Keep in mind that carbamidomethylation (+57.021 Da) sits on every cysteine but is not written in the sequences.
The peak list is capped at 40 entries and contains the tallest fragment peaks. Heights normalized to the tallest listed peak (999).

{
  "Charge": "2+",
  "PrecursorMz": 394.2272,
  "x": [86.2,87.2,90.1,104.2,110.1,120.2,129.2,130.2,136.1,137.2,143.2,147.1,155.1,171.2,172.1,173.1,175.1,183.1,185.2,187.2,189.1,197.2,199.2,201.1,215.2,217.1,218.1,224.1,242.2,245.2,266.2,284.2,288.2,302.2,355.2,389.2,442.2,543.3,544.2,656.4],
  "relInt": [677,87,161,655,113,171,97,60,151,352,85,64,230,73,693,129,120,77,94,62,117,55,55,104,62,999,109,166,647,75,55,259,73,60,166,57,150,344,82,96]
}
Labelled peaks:
217.1: a2
86.2: immonium L/I
242.2: y2
137.2: y1-H2O
543.3: y5
155.1: y1
355.2: y3
224.1: y2-H2O
442.2: y4
656.4: y6
544.2: y5+i
245.2: b2
Sequences that fit:
* MITSLSK[Label:13C(6)15N(2)] 99%
Modifications: a heavy SILAC label on K7
Formula: C27[13C]6H62N6[15N]2O11S
Calculated monoisotopic mass: 786.4401 Da
Precursor error: -0.3 ppm
Intensity explained: 51%
Bonds covered: 6 of 6

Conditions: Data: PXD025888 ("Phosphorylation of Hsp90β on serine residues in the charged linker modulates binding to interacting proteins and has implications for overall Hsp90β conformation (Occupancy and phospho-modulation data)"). The origin of the sample is Homo sapiens. Instrument: Orbitrap Fusion. Low-resolution MS/MS; allow 0.5 m/z on fragment masses.